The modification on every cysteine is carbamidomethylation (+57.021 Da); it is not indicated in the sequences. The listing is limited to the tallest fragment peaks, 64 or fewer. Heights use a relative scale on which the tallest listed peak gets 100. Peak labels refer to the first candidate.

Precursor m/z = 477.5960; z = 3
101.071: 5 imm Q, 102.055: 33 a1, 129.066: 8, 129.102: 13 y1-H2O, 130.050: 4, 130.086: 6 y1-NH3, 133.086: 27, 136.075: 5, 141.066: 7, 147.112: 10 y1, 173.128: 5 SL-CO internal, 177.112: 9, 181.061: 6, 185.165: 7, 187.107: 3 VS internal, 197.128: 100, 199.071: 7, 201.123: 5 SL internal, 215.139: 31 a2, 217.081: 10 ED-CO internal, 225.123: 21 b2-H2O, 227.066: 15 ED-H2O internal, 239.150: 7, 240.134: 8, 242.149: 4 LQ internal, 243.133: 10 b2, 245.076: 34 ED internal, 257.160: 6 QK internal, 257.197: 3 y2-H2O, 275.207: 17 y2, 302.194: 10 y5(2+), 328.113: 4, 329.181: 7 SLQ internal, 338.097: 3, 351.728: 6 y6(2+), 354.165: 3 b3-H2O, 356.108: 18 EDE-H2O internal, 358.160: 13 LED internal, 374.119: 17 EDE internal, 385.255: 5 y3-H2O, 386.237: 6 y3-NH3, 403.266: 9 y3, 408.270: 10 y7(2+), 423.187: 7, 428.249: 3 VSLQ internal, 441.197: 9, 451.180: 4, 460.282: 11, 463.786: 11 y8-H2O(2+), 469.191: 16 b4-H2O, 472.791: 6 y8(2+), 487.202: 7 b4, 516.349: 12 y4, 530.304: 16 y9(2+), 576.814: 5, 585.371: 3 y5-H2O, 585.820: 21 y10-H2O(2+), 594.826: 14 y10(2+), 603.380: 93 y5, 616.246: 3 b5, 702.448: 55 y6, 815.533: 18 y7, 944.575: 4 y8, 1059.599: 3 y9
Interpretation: Q[Deamidated]LEDELVSLQKK
Assignment confidence: 0.99
Molecular formula: C62H107N15O23; Monoisotopic mass: 1429.7664 Da; Intensity explained: 72%; Bond coverage: 10 of 11; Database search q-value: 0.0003; From protein: Tropomyosin alpha-1 chain (TPM1, P09493); Protein's organism: Homo sapiens; Neutral mass: 1429.766 Da; Order not shown by the fragments: Q1-L2

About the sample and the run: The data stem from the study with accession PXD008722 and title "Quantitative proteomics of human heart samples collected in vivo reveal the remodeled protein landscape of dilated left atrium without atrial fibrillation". The sample originates from Homo sapiens. Sample conditions: material: right atrium biopsy; clinical group: mitral valve regurgitation; fraction: 2. Protease for the digest: trypsin. The peptide ions were fragmented by HCD; the mass spectrometer was Q Exactive.